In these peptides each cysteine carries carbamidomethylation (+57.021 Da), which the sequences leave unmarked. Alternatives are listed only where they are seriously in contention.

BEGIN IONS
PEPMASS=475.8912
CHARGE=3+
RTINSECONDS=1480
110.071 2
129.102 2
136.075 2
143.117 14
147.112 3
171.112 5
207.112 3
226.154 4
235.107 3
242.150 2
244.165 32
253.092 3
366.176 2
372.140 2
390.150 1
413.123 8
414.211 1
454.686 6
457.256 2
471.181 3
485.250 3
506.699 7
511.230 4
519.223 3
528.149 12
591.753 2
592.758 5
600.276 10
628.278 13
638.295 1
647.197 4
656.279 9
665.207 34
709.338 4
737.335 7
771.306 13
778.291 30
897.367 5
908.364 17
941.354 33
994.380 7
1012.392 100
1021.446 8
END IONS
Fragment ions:
mz,ion
147.112,y1 +K
244.165,y2 +P
519.223,y4 +CD
656.279,y5 +H
771.306,y6 +D
908.364,y7 +H
454.686,y7^2
1021.446,y8 +L
511.230,y8^2
592.758,y9^2 +Y
628.278,y10^2 +A
171.112,b2 +GL
242.150,b3 +A
591.753,b10^2
129.102,y1-18
226.154,y2-18
143.117,a2
366.176,int(LHD)
390.150,int(HDH)
413.123,int(DHC)
414.211,int(YLH)
485.250,int(AYLH)
528.149,int(DHCD)
110.071,imm. H
136.075,imm. Y
First choice: GLAYLHDHCDPK (99%)
PTMs: only the fixed ones
Elemental formula: C62H92N18O19S
Precursor neutral mass: 1424.652 Da
Residues whose order the peaks leave open: G1-L2, C9-D10

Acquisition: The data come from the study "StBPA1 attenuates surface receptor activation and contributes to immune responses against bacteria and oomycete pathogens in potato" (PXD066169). Sample: Solanum tuberosum. The study examines how the potato immune regulator StBPA1 controls pattern-recognition receptor signalling and resistance to bacterial wilt and late blight. This run is an in vitro kinase assay in which recombinant GST-StBPA was incubated with the MBP-StBAK1 kinase domain, and phosphorylation sites on StBPA were mapped by LC-MS/MS. The sample: material: recombinant protein (GST-StBPA) in vitro kinase reaction; treatment: MBP-StBAK1 kinase domain. Proteolysis was carried out with trypsin. The instrument was Q Exactive.